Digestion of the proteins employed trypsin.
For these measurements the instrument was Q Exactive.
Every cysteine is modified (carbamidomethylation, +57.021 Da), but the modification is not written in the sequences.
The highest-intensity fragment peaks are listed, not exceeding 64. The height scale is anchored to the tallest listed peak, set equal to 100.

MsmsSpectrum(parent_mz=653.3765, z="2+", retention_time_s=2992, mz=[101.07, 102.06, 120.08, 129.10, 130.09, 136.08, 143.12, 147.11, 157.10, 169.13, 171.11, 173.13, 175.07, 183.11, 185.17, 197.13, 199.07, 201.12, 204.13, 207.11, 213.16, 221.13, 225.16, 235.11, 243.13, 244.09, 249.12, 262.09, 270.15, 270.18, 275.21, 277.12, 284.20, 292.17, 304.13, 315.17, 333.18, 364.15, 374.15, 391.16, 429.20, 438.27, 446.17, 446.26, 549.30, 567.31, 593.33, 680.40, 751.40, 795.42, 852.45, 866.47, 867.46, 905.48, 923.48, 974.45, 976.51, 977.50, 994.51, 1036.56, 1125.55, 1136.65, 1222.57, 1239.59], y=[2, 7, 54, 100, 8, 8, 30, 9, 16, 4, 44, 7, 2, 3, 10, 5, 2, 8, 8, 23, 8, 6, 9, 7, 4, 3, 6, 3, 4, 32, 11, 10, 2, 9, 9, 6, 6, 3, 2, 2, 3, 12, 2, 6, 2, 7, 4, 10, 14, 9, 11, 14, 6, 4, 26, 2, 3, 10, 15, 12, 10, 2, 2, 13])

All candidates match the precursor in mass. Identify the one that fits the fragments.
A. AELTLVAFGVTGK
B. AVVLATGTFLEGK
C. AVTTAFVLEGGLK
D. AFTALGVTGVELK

Option B: AVVLATGTFLEGK.

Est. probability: 99%
Ions assigned:
147.11 → y1
204.13 → y2
333.18 → y3
446.26 → y4
593.33 → y5
751.40 → y7
852.45 → y8
923.48 → y9
1036.56 → y10
171.11 → b2
270.18 → b3
129.10 → y1-H2O
130.09 → y1-NH3
315.17 → y3-H2O
905.48 → y9-H2O
143.12 → a2
284.20 → internal VLA
102.06 → immonium E
120.08 → immonium F
Likely also present: GVISSFENMQADIEYKK/3 at m/z 653.66, with b2 157.10, y2 275.21, y3 438.27, y4 567.31, y5 680.40, y6 795.42, y7 866.47, y8 994.51